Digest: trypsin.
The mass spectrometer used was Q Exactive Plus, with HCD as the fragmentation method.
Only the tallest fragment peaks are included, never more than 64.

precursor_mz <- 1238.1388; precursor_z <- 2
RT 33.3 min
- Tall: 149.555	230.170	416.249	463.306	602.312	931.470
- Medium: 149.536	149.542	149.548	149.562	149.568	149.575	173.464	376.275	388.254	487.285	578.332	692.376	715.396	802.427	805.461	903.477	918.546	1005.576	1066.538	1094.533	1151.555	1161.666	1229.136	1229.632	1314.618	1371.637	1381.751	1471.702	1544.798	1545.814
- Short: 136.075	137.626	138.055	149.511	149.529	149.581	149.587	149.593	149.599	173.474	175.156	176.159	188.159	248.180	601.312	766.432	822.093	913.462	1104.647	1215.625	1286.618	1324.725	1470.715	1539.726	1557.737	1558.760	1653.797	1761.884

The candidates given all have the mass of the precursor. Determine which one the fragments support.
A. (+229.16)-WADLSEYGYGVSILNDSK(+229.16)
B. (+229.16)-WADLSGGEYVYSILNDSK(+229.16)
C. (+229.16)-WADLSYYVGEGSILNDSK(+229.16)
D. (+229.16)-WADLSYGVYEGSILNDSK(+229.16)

(+229.16)-WADLSEYGYGVSILNDSK(+229.16), choice A. Matched b and y ion counts: 23 for A, 14 for B, 14 for C and 14 for D.

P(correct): 0.99
Marked peaks:
136.075  Imm-Y
230.170  tag ion
376.275  y1
388.254  a1
416.249  b1
463.306  y2
487.285  b2
578.332  y3
602.312  b3
692.376  y4
715.396  b4
802.427  b5
805.461  y5
903.477  a6
913.462  b6-H2O
918.546  y6
931.470  b6
1005.576  y7
1066.538  a7
1094.533  b7
1104.647  y8
1151.555  b8
1161.666  y9
1229.136  parent-H2O 2+
1229.632  parent-NH3 2+
1286.618  a9
1314.618  b9
1324.725  y10
1371.637  b10
1381.751  y11
1470.715  b11
1539.726  b12-H2O
1557.737  b12